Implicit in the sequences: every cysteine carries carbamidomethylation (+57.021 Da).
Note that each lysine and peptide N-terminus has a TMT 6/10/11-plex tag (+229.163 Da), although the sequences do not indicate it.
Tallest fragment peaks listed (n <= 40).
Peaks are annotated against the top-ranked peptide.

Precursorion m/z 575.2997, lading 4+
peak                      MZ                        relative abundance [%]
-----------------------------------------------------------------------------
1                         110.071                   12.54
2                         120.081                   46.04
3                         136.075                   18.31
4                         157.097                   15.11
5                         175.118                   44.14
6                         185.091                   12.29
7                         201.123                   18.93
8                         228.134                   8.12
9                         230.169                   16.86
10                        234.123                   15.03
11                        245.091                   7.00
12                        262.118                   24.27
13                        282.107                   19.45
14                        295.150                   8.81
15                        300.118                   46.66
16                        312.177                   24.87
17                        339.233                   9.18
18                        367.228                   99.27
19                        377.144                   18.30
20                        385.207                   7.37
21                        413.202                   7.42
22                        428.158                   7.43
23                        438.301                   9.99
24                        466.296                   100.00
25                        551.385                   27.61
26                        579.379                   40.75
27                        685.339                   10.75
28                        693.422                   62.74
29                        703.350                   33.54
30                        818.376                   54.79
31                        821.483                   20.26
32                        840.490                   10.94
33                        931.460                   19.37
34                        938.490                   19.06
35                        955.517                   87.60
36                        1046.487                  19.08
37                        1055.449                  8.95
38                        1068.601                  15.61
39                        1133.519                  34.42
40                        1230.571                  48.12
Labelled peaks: 175.118 y1 +R; 312.177 y2 +H; 703.350 y5 +EYV; 818.376 y6 +D; 931.460 y7 +I; 1046.487 y8 +D; 1133.519 y9 +S; 1230.571 y10 +P; 367.228 b1 +H; 466.296 b2 +V; 579.379 b3 +I; 693.422 b4 +N; 840.490 b5 +F; 955.517 b6 +D; 1068.601 b7 +L; 295.150 y2-NH3; 685.339 y5-H2O; 938.490 b6-NH3; 339.233 a1; 438.301 a2; 551.385 a3; 157.097 internal PS-CO; 185.091 internal PS; 228.134 internal IN; 234.123 internal NF-CO; 262.118 internal NF; 282.107 internal PSD-H2O; 300.118 internal PSD; 377.144 internal NFD; 413.202 internal DLPS; 110.071 H immonium; 120.081 F immonium; 136.075 Y immonium; 230.169 cleaved tag
Peptide matches:
#1 HVINFDLPSDIDEYVHR	0.99
PTMs: only the fixed ones; Calculated mass: 2297.1643 Da; Error: +2.3 ppm; Matched intensity: 94%; Backbone bonds with an ion: 14 of 16; Organism: Nematostella vectensis

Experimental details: The sample is from Nematostella vectensis. Enzyme used for proteolysis: trypsin. Which instrument? Q Exactive.